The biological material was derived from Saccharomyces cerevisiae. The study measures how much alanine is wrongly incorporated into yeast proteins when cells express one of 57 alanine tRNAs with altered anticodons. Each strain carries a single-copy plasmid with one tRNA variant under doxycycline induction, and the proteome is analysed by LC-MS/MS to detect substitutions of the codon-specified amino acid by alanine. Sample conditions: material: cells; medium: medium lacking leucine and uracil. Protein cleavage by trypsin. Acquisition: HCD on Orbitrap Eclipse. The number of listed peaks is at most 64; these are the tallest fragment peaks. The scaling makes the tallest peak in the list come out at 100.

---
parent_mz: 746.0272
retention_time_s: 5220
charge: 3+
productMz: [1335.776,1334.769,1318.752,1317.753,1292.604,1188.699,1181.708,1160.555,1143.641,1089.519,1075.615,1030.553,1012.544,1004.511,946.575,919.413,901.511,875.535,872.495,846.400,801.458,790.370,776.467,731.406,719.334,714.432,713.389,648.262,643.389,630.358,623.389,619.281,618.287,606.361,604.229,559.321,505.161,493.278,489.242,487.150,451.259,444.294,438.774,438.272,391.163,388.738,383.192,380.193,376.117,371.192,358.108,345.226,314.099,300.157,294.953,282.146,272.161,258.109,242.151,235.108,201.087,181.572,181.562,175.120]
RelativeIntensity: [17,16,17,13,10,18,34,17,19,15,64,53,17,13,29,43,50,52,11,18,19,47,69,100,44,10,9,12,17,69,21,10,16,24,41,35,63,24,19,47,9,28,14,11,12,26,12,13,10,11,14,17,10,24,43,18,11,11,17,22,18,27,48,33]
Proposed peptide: DFQEQVVVMAK[+42.0106]EATEDAQR (0.99)
PTMs: acetylation on K11; Source protein: Exocyst complex component SEC6 (SEC6, P32844); Position in protein: 154-172; Taxon: Saccharomyces cerevisiae
Fragment ions: y1 175.120, a2 235.108, b3 391.163, y4 489.242, y5 618.287, b5 648.262, y6 719.334, y7 790.370, b7 846.400, y8 919.413, y9 1089.519, y10 1160.555